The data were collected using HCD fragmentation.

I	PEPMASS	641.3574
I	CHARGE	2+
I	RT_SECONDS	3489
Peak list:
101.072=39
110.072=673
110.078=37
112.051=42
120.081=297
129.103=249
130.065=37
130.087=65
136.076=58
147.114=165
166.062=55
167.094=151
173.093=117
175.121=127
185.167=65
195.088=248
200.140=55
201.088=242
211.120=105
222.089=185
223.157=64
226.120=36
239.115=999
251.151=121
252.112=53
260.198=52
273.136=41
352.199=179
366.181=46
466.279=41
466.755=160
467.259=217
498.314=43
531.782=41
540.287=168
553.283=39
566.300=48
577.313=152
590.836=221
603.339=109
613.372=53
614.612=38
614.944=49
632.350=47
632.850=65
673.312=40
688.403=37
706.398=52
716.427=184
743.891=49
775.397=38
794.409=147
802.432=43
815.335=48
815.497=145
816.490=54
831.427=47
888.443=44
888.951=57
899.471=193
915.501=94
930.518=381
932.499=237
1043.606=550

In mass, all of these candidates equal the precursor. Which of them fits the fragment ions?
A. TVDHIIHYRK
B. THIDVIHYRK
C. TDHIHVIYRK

B, that is, THIDVIHYRK. Ion matches (b and y): 6 for A, 11 for B and 4 for C.

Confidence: 0.99
What each peak is:
110.07	imm H
129.10	y1-H2O
130.09	y1-NH3
136.08	imm Y
147.11	y1
211.12	a2
223.16	internal HI-CO
239.12	b2
251.15	internal HI
352.20	b3
366.18	internal HID
466.28	y3
566.30	b5
590.84	y9²⁺
603.34	y4
632.35	p-H2O²⁺
632.85	p-NH3²⁺
716.43	y5
815.50	y6
930.52	y7
1043.61	y8